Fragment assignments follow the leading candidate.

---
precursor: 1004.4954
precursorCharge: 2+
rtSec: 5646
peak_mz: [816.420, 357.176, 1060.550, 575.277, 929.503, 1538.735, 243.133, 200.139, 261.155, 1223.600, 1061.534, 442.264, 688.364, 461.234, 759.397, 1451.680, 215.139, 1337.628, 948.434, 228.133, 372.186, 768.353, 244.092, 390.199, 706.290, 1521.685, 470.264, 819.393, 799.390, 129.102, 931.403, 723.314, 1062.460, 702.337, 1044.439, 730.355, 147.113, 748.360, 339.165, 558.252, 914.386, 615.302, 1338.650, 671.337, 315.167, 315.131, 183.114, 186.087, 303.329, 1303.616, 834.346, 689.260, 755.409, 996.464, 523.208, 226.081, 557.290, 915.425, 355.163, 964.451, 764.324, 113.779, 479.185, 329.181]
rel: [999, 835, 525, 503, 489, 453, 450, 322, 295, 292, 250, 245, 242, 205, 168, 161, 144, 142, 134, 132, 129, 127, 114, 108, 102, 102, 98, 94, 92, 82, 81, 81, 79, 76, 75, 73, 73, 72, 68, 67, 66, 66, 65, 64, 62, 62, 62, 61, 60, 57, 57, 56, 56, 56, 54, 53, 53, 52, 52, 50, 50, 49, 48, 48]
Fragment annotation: [(147.113, "y1 +K"), (261.155, "y2 +N"), (390.199, "y3 +E"), (461.234, "y4 +A"), (575.277, "y5 +N"), (688.364, "y6 +I"), (759.397, "y7 +A"), (816.420, "y8 +G"), (929.503, "y9 +I"), (1060.550, "y10 +M"), (1223.600, "y11 +Y"), (1337.628, "y12 +N"), (1451.680, "y13 +N"), (1538.735, "y14 +S"), (243.133, "b2 +LE"), (357.176, "b3 +N"), (470.264, "b4 +I"), (557.290, "b5 +S"), (671.337, "b6 +N"), (948.434, "b8 +NY"), (129.102, "y1-H2O"), (372.186, "y3-H2O"), (558.252, "y5-NH3"), (799.390, "y8-NH3"), (1521.685, "y14-NH3"), (339.165, "b3-H2O"), (768.353, "b7-NH3"), (931.403, "b8-NH3"), (1062.460, "b9-NH3"), (1303.616, "b12-NH3"), (215.139, "a2"), (329.181, "a3"), (442.264, "a4"), (186.087, "internal NA"), (200.139, "internal NI-CO"), (226.081, "internal EN-H2O"), (228.133, "internal NI"), (244.092, "internal EN"), (315.131, "internal NAE"), (315.167, "internal NIS"), (479.185, "internal SNNY")]
Rank 1: LENISNNYMIGAINAENK (near certain, 99%)
Error: +1.5 ppm | Intensity explained: 83% | Specificity: one end was not made by the enzyme

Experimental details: Proteolysis was carried out with trypsin. Fragmentation was carried out by HCD.